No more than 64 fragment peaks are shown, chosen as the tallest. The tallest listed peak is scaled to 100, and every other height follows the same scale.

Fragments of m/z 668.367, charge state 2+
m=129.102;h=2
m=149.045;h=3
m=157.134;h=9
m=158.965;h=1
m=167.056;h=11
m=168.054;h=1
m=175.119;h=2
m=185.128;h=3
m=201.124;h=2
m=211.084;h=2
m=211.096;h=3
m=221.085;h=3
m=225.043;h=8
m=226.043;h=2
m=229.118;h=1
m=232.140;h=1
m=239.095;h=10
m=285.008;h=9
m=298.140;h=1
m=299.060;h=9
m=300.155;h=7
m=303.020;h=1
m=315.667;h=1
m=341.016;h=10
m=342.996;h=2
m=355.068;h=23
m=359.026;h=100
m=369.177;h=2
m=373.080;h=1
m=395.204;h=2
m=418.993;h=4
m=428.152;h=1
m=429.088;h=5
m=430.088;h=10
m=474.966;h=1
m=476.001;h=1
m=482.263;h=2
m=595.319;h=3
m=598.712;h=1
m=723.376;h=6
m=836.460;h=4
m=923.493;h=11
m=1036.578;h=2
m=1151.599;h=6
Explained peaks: 175.119: y1 +R; 232.140: y2 +G; 395.204: y3 +Y; 595.319: y5 +SL; 723.376: y6 +Q; 836.460: y7 +I; 923.493: y8 +S; 1036.578: y9 +L; 1151.599: y10 +D; 185.128: b2 +AI; 300.155: b3 +D; 482.263: b5-H2O; 157.134: a2
Assignment: AIDLSIQSLYGR [near certain]
PTMs: none; Elemental formula: C59H98N16O19; Share of listed intensity explained: 20%; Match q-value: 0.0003; Source protein: ABC-1 domain-containing protein (NVIE_027970, A0A060HKN0); Location: 376-387; Protein's organism: Nitrososphaera viennensis

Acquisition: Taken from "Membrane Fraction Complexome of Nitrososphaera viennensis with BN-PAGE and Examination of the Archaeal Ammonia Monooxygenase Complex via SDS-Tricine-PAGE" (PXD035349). The analysed material came from Nitrososphaera viennensis EN76. The sample: strain: EN76; material: membrane fraction; medium: freshwater medium with ammonium chloride and pyruvate; setting: continuous bioreactor culture; extract: n-dodecyl-beta-D-maltoside solubilised membrane proteins, gel bands. enzyme=trypsin. Tandem mass spectra were obtained on Q Exactive HF. Charge deconvolution was applied to those fragments whose charge was readable.